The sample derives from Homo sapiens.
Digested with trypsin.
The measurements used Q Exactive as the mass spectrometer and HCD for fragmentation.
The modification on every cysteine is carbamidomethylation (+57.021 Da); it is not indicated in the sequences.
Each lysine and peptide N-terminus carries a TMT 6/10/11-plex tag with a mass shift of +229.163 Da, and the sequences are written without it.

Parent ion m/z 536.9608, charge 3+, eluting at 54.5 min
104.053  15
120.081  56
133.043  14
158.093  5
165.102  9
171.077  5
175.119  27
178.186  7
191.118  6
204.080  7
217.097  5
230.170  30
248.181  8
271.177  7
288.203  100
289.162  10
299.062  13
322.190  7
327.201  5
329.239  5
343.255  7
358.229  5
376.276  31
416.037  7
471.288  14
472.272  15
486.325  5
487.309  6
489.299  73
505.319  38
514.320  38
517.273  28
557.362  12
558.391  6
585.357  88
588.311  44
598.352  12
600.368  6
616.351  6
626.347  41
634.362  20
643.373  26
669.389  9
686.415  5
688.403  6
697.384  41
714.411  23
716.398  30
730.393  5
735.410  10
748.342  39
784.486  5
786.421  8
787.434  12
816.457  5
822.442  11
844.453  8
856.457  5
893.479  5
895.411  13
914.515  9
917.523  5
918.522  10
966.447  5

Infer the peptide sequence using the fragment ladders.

In neutral form, the 3+ precursor at m/z 536.9608 has a mass of 1607.861 Da.

Here is the y series, read from the C-terminus and starting from water plus a proton (19.018):
y1 376.276: +357.258 = K(+229.16)
y2 505.319: +129.043 = E
y3 634.362: +129.043 = E
y4 735.410: +101.048 = T
y5 822.442: +87.032 = S
y6 893.479: +71.037 = A
Last y ion to whole peptide (MH+): 715.39 = a stretch of undetermined residues

From the N-terminus, the b series, with one proton (1.007) as its origin:
b1 329.239: +328.232 = V with the terminal +229.16
b3 514.320: +185.081 = possibly A + N, or G + Q
b4 585.357: +71.037 = A
b5 716.398: +131.041 = M
b6 787.434: +71.036 = A

Result: V[185.081 Da]AMASTEEK, incomplete where a mass is shown.

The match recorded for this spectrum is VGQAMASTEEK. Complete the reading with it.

GQ weighs 185.080, for the gap of 185.081.
Peptide mass: 1607.859 Da (calculated).

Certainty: 99%
Labelled peaks: {"585.357": "b4", "505.319": "y2", "514.320": "b3", "376.276": "y1", "230.170": "intact tag", "716.398": "b5", "634.362": "y3", "104.053": "imm M", "787.434": "b6", "557.362": "a4", "822.442": "y5", "735.410": "y4", "688.403": "a5", "487.309": "y2-H2O", "616.351": "y3-H2O", "893.479": "y6", "329.239": "b1", "486.325": "a3", "856.457": "b7-H2O"}